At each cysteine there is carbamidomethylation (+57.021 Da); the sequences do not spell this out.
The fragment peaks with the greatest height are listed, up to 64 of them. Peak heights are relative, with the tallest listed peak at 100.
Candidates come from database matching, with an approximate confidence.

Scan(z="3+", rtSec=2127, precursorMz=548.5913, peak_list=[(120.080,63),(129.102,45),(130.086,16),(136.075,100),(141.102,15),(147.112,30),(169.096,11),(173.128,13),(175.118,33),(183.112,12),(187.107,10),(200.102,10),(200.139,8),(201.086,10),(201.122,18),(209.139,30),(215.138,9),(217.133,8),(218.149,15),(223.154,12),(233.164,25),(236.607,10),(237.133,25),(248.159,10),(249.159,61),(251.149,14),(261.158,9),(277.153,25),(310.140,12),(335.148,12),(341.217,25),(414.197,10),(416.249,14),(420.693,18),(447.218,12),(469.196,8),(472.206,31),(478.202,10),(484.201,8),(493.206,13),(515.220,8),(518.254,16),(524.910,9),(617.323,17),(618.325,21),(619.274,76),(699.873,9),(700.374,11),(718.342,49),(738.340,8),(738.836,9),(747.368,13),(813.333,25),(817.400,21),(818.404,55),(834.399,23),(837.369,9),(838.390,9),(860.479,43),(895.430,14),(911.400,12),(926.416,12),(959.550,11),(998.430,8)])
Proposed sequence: APGKDDDNIVFHCR
Match probability: 0.99
Modifications: only the fixed ones; Formula: C69H106N22O23S; Matched intensity: 29%; Backbone bonds with an ion: 8 of 13; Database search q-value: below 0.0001; Source protein: Thiosulfate:glutathione sulfurtransferase-like (si:ch211-161h7.8, A0A671W8U0); Residues: 123-136; Residues the ladder does not order: G3-N8
Fragment annotation: 175.12 y1 | 335.15 y2 | 472.21 y3 | 236.61 y3(2+) | 619.27 y4 | 310.14 y4(2+) | 718.34 y5 | 738.34 y12(2+) | 524.91 y13(3+) | 169.10 b2 | 813.33 b8 | 926.42 b9 | 141.10 a2 | 120.08 F immonium | 738.84 y12(2+) M+1
Probable second peptide in the scan: YLAEVAGGDAK (2+), giving 147.11 y1 | 218.15 y2 | 277.15 b2 | 447.22 y5 | 518.25 y6 | 617.32 y7 | 817.40 y9

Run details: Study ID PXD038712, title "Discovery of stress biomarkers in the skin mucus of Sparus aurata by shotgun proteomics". The sample was sourced from Sparus aurata. Proteins were digested with trypsin. Spectra from Q Exactive.